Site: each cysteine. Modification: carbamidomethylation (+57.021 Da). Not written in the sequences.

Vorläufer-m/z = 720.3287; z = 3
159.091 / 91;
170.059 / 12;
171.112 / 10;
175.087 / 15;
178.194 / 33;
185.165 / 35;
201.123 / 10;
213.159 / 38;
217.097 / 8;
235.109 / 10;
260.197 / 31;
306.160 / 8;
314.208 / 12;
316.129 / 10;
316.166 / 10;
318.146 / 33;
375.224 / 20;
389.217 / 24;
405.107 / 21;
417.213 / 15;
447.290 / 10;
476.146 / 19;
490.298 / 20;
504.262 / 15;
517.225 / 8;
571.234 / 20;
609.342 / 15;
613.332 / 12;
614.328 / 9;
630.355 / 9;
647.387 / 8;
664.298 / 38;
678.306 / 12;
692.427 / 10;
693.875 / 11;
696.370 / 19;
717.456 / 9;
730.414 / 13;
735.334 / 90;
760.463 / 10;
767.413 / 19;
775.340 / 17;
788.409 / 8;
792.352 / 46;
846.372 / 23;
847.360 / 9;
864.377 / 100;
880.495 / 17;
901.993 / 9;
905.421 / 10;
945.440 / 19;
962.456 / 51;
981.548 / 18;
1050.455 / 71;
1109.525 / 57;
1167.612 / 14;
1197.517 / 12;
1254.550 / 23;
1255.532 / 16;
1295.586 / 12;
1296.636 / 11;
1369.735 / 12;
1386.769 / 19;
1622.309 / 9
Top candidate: KEFSGENLGFWEACEDLK, probability 0.99
Mods: only the fixed ones
Error: -1.6 ppm
Matched intensity: 56%
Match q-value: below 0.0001
From protein: Regulator of G-protein signaling 9 (RGS9, O75916)
Location: 322-339
Species: Homo sapiens
Measured neutral mass: 2157.964 Da
Residues the ladder does not order: K1-E6, L17-K18
Assigned peaks: 260.197 is y2, 375.224 is y3, 504.262 is y4, 664.298 is y5, 735.334 is y6, 864.377 is y7, 1050.455 is y8, 1197.517 is y9, 1254.550 is y10, 678.306 is b6, 792.352 is b7, 962.456 is b9, 1109.525 is b10, 846.372 is y7-18, 847.360 is y7-17, 517.225 is y8-17^2, 945.440 is b9-17, 171.112 is internal-LG, 217.097 is internal-FS-18, 235.109 is internal-FS, 316.129 is internal-WE, 405.107 is internal-CED, 476.146 is internal-ACED, 159.091 is imm W

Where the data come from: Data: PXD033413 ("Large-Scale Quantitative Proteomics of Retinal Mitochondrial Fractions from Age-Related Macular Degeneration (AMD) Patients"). The sample under study is from Homo sapiens. Digestion was done with trypsin. Spectra from Orbitrap Fusion Lumos.